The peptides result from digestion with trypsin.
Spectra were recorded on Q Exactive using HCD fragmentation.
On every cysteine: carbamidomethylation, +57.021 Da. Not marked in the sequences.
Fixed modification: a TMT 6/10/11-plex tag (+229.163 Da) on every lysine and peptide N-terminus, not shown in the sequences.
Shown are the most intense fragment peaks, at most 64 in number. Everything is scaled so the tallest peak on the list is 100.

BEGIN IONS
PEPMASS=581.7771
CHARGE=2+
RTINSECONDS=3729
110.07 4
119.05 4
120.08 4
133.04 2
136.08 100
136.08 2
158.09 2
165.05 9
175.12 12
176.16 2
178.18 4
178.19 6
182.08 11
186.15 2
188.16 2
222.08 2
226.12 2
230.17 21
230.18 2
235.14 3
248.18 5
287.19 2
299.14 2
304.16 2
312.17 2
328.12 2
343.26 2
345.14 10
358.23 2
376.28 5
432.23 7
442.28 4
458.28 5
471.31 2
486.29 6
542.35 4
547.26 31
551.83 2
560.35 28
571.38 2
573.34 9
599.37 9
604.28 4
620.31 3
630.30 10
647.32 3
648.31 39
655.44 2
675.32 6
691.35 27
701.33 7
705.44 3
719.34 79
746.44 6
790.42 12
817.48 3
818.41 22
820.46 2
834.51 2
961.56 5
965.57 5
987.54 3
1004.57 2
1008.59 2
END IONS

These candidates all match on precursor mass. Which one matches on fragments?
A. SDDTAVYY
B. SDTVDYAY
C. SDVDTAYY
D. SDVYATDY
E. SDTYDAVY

A; SDDTAVYY. Count the b and y ions that match: 7 for A, 2 for B, 4 for C, 2 for D and 2 for E.

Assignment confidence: high
Peak identities:
182.08: y1
345.14: y2
432.23: b2
547.26: b3
648.31: b4
719.34: b5
818.41: b6
630.30: b4-H2O
701.33: b5-H2O
620.31: a4
691.35: a5
790.42: a6
136.08: imm Y
230.17: intact tag